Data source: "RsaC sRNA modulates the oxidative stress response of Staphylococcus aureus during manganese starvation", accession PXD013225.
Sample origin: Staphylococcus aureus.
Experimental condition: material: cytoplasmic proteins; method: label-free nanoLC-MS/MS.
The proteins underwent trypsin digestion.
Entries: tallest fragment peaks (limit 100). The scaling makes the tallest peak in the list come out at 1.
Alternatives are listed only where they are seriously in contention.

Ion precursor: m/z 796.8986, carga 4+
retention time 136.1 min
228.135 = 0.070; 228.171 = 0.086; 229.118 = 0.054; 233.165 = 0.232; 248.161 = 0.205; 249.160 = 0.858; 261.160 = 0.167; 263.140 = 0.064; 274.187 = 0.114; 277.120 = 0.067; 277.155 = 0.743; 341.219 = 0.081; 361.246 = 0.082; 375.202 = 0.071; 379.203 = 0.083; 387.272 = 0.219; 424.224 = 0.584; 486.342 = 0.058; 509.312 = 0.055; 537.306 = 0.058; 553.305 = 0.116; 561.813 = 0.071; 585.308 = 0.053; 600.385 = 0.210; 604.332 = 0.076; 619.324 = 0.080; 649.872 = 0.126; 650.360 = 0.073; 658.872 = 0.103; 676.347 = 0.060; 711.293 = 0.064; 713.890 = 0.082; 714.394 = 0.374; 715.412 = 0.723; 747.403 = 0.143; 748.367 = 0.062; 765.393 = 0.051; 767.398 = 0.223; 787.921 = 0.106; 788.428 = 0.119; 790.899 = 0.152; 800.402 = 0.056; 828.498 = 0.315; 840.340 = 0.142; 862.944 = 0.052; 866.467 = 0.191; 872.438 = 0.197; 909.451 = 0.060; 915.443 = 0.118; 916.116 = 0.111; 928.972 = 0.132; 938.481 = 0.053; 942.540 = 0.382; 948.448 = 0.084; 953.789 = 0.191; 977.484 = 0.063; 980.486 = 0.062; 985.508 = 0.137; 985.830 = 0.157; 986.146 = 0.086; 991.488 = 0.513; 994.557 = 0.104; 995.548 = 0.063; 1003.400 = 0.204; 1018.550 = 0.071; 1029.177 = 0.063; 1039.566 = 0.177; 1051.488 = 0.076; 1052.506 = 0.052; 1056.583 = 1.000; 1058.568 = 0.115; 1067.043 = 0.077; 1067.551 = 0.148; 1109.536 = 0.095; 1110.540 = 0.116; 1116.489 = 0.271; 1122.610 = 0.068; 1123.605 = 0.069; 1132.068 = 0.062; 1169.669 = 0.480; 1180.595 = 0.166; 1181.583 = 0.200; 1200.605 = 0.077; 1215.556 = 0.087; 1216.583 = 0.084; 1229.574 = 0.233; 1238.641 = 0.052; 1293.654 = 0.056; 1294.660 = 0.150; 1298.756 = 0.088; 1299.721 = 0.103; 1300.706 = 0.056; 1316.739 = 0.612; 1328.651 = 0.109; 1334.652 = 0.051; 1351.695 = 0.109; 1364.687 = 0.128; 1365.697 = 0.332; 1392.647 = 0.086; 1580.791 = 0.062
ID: VIIDTEDHEYIIYTQNDQKVYNELTK
Estimated probability: 99%
PTMs: none; Chemical formula: C142H218N34O49; Precursor error: +1.3 ppm; Matched intensity: 23%; Cleavages seen: 19 of 25; From protein: UPF0457 protein SAV2173 (SAV2173, Q931G8); Location: 61-86; Species: Staphylococcus aureus; Observed mass: 3183.565 Da; Residues the ladder does not order: T5-D7, H8-E9, T14-Q15, N22-E23, T25-K26
Fragment annotation:
991.488	y24^3+
767.398	y6
248.161	y2
872.438	y14^2+
953.789	y23^3+
866.467	y7
790.899	y13^2+
1067.551	y17^2+ isotope
985.508	y16^2+
928.972	y15^2+
915.443	y22^3+
553.305	y9-NH3^2+
1328.651	b11
1351.695	y11
994.557	y8
1215.556	b10
361.246	y3
619.324	y10^2+
1200.605	b20-H2O^2+
1067.043	y17^2+
604.332	y5
375.202	y6-H2O^2+
561.813	y9^2+
1123.605	y9 isotope
1122.610	y9
1029.177	y25^3+
1580.791	y13
676.347	y11^2+
800.402	y19^3+
1052.506	b9
1334.652	y11-NH3